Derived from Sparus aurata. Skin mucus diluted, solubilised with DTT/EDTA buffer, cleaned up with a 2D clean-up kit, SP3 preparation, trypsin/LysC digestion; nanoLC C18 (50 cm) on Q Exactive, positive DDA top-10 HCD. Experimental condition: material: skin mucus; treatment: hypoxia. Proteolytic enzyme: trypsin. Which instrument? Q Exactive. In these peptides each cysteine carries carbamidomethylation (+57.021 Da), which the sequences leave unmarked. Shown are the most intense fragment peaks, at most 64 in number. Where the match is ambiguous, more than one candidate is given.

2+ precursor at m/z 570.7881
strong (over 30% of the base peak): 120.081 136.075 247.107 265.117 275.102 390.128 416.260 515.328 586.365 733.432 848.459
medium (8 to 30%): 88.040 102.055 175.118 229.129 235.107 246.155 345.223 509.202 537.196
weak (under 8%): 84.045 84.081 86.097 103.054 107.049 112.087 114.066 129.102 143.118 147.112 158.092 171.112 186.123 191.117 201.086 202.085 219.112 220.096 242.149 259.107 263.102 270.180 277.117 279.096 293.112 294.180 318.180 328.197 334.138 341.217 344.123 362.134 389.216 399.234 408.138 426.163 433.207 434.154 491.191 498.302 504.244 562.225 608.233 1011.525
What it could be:
1) EYDFAVAVAR, probability 99%
Mods: none | Molecular formula: C52H77N13O16 | Theoretical neutral mass: 1139.5611 Da | Error: +0.5 ppm | Bond coverage: 9 of 9 | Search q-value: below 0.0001 | Protein: Inositol-1-monophosphatase (LOC115570187, A0A671WEN1) | Species: Sparus aurata | Residues the ladder does not order: none
Fragment annotation:
immonium F 120.081
y(6) 586.365
y(5) 515.328
y(4) 416.260
a(2) 265.117
y(8) 848.459
y(7) 733.432
b(3)-H2O 390.128
b(2)-H2O 275.102
immonium Y 136.075
y(1) 175.118
b(4)-H2O 537.196
internal-DF-CO 235.107
y(2) 246.155
y(3) 345.223
immonium D 88.040
y(2)-NH3 229.129
a(1) 102.055
internal-AV 171.112
internal-DF 263.102
b(5)-H2O 608.233
internal-DFA 334.138
internal-YD 279.096
internal-FA 219.112
b(3) 408.138
b(2) 293.112
immonium E-H2O 84.045
internal-AVA 242.149
internal-AV-CO 143.118
y(3)-NH3 328.197
y(4)-NH3 399.234
internal-FA-CO 191.117
y(1)-NH3 158.092
internal-AVAV 341.217
internal-DFAV 433.207
y(9) 1011.525
internal-FAVA 389.216
internal-YDF 426.163
immonium R-NH3 112.087
internal-FAV 318.180
y(5)-NH3 498.302
internal-VAV 270.180